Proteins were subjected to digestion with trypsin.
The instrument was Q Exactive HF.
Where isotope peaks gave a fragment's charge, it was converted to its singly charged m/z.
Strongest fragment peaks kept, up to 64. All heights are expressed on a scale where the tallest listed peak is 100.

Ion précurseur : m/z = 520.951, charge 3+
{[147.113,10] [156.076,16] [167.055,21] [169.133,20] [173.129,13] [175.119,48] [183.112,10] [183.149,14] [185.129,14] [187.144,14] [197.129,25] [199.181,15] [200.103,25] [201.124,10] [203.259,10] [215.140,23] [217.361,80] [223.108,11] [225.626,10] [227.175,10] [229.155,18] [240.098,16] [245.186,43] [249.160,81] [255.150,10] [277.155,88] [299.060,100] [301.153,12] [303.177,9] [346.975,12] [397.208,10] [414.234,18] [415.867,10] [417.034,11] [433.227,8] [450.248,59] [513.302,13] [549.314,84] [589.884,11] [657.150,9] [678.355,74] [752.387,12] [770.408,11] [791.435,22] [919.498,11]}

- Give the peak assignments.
  549.314 [y4] | 678.355 [y5] | 450.248 [y3] | 175.119 [y1] | 197.129 [b2-H2O] | 215.140 [b2] | 791.435 [y6] | 414.234 [b4] | 187.144 [a2] | 513.302 [b5] | 301.153 [int TAQ] | 752.387 [b7-H2O] | 919.498 [y7] | 770.408 [b7] | 225.626 [y3^2] | 397.208 [b4-NH3] | 303.177 [y2]

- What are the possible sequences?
  LTAQVEQLEVFQR
Confidence: firm

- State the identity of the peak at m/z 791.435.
  m/z 791.435, ion y6, the last 6 residues (LEVFQR), charge 1+.

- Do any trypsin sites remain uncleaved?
  There are none.

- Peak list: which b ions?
  b2, b4, b5 and b7.